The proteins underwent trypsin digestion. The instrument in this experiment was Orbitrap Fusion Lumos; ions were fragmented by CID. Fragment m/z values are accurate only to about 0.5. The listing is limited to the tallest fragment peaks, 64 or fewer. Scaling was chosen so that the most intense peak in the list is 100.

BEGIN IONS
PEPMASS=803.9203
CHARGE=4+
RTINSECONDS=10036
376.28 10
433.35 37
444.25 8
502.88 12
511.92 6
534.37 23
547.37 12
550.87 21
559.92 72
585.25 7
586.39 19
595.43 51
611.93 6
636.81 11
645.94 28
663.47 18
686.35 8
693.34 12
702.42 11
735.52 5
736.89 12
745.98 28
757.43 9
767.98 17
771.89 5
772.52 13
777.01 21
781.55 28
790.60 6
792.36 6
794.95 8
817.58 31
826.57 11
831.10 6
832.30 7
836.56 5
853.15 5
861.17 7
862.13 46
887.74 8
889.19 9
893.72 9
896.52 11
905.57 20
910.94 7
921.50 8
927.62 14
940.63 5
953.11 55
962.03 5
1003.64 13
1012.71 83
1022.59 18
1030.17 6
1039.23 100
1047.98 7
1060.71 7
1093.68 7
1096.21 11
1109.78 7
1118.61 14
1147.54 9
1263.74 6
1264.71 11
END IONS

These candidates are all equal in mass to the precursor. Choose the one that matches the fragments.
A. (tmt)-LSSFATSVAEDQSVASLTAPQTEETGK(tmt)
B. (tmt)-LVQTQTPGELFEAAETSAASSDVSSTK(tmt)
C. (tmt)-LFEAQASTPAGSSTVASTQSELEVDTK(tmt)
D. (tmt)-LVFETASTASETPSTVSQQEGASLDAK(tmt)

A ((tmt)-LSSFATSVAEDQSVASLTAPQTEETGK(tmt)).

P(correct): 99%
Peak assignments: [(376.28, "y1"), (433.35, "y2"), (534.37, "y3"), (663.47, "y4"), (792.36, "y5"), (1118.61, "y8"), (559.92, "y8++"), (595.43, "y9++"), (645.94, "y10++"), (702.42, "y11++"), (745.98, "y12++"), (781.55, "y13++"), (831.10, "y14++"), (1060.71, "y18++"), (1096.21, "y19++"), (735.52, "b5"), (836.56, "b6"), (1022.59, "b8"), (1093.68, "b9"), (547.37, "b9++"), (777.01, "b13++"), (826.57, "b14++"), (862.13, "b15++"), (962.03, "b17++"), (1012.71, "b18++"), (1047.98, "b19++"), (772.52, "y13-H2O++"), (767.98, "b13-H2O++"), (817.58, "b14-H2O++"), (853.15, "b15-H2O++"), (896.52, "b16-H2O++"), (953.11, "b17-H2O++"), (1039.23, "b19-H2O++"), (905.57, "b16++ or b7-H2O"), (1003.64, "b18-H2O++ or y7-H2O")]